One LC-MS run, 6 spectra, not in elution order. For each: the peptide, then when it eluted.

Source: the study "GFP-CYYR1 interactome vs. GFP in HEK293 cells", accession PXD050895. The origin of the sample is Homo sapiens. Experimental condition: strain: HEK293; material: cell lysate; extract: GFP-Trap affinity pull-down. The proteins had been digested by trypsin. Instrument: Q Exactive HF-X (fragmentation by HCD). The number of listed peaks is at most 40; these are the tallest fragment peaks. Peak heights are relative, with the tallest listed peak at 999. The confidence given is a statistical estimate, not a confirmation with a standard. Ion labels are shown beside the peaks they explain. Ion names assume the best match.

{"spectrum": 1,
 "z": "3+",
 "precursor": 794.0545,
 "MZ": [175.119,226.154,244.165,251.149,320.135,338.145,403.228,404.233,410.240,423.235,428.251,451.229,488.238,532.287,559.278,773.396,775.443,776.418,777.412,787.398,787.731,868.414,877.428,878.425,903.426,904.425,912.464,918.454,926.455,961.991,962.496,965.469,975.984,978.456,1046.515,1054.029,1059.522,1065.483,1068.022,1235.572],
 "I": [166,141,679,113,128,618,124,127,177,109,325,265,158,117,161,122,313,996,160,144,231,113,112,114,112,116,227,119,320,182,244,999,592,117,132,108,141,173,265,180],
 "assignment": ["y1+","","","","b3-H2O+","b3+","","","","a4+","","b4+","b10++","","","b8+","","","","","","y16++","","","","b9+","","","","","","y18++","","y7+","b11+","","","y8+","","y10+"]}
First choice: EAHLPPGAMAAVGLSWEECKQR (99%)
RT: 63.9 min

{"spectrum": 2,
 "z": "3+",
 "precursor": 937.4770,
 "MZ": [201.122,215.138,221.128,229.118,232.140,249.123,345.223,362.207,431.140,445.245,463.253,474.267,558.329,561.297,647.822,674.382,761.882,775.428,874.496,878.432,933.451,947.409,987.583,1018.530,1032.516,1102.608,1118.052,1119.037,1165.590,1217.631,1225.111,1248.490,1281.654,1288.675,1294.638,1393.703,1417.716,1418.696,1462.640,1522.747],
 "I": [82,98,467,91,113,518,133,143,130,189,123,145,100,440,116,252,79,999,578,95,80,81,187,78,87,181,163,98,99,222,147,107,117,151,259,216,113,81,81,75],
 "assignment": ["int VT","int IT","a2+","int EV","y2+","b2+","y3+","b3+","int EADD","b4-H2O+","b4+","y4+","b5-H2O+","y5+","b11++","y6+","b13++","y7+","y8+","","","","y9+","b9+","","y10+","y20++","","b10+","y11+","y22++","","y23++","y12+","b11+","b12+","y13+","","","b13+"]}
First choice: TFITIGDRNFEVEADDLVTISELGR (99%)
RT: 94.1 min

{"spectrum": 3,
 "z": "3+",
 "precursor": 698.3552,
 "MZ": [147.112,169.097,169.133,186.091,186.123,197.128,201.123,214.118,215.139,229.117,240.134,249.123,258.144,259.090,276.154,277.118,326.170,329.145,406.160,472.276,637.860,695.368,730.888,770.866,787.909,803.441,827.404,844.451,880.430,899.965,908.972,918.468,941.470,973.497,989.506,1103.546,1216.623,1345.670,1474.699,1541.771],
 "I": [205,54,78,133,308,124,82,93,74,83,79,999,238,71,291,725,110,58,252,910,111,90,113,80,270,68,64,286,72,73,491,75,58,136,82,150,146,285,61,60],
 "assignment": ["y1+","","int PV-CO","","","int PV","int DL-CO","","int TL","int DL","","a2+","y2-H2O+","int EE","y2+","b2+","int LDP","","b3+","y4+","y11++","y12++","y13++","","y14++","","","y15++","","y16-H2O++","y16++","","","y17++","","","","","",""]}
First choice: FEELNADLFRGTLDPVEK (99%)
RT: 75.7 min

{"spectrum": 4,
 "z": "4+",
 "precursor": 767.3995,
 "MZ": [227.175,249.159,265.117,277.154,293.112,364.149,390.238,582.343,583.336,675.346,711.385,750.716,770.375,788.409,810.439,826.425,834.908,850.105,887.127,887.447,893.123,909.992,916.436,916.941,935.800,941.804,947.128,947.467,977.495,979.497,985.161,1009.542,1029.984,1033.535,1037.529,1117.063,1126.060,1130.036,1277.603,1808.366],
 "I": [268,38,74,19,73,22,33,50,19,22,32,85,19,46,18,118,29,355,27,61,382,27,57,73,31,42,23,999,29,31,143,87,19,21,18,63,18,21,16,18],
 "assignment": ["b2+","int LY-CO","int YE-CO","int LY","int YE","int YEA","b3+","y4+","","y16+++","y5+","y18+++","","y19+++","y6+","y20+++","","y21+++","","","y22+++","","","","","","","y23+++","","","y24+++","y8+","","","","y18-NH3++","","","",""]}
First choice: LLYEANLPENFRRPQTDQAVEFFIR (99%)
RT: 77.3 min

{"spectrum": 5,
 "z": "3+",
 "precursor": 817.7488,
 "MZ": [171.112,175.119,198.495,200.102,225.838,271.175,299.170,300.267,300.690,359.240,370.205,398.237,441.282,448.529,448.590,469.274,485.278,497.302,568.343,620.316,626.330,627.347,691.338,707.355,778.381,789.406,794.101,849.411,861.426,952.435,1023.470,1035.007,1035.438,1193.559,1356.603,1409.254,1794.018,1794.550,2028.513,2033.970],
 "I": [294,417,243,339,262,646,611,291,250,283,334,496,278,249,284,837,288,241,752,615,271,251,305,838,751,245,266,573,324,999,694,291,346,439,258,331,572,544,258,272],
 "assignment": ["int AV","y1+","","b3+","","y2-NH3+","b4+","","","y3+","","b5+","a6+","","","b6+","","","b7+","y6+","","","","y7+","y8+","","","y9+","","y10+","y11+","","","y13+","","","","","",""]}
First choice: AGAVVAVPTDTLYGLACAASCSAALR (99%)
RT: 99.9 min

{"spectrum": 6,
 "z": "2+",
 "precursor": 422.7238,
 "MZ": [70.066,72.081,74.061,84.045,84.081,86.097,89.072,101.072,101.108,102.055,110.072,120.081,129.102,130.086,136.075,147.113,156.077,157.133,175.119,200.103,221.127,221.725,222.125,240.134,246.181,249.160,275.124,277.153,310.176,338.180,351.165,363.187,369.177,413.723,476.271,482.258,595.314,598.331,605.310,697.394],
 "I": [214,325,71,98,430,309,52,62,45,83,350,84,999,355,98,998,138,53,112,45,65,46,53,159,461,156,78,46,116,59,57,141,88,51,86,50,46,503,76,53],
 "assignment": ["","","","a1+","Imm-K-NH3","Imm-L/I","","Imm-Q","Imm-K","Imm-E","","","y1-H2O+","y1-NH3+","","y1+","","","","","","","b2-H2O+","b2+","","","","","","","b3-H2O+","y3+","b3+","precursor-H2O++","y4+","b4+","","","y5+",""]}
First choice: (pyro)-QKELSEK (99%)
RT: 19.8 min